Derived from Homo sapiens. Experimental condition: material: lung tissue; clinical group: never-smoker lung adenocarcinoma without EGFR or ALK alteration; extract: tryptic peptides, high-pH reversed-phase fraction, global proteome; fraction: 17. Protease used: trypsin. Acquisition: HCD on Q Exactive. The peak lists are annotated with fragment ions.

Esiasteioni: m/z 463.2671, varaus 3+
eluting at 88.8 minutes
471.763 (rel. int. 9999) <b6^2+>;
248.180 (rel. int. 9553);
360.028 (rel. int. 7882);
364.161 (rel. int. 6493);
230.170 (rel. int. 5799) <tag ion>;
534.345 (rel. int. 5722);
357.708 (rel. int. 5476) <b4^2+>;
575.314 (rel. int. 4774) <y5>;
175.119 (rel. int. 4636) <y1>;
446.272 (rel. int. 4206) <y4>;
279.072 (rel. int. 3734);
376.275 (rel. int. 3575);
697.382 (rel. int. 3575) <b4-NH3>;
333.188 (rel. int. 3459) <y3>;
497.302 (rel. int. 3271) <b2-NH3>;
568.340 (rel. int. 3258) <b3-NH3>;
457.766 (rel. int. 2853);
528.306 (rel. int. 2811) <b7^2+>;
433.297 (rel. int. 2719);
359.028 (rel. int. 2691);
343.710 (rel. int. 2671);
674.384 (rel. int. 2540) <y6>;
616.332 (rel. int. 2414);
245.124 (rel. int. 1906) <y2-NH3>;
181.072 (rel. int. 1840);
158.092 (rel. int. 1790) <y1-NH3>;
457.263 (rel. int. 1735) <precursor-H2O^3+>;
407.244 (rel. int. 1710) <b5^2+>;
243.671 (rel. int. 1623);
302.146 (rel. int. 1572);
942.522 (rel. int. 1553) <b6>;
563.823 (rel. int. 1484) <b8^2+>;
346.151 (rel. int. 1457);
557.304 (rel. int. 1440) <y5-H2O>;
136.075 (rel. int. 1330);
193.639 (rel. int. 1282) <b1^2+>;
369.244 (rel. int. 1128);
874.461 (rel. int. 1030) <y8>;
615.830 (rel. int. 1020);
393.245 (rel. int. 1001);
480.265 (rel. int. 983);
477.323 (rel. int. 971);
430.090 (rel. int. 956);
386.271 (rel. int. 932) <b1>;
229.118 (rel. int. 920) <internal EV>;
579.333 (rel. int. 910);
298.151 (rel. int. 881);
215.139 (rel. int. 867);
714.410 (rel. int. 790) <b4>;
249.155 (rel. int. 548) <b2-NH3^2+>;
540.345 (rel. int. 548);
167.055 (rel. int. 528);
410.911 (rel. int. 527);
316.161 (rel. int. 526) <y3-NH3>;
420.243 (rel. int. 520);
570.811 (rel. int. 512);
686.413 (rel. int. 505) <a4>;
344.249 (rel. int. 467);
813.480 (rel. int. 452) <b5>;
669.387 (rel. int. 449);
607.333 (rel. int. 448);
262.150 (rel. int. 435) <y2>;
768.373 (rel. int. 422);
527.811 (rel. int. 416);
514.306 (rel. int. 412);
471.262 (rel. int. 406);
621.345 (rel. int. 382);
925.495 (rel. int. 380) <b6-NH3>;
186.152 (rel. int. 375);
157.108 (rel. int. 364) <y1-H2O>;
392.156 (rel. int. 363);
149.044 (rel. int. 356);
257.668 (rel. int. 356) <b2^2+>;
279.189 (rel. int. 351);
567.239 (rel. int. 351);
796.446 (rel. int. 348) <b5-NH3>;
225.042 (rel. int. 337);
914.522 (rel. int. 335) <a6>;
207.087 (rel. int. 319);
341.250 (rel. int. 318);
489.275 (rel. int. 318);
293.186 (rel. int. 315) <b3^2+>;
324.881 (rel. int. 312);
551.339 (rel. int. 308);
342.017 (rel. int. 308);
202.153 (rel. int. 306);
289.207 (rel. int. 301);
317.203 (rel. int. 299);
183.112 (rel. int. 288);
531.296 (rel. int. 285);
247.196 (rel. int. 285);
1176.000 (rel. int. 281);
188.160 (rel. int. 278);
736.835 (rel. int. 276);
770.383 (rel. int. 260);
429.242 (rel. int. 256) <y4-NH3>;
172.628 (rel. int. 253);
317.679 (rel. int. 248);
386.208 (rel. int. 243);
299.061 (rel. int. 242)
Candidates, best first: {"[TMT6plex]-RQAEVELASR": "99%"}
Modifications: a TMT 6/10/11-plex tag on the N-terminus
Chemical formula: C55[13C]4H103N18[15N]O19
Calculated mass: 1386.7782 Da
Precursor mass error: +0.9 ppm
Cleavages seen: 9 of 9
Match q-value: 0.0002
Protein's organism: Homo sapiens
Precursor neutral mass: 1386.779 Da
Order not fixed by the main ion series: none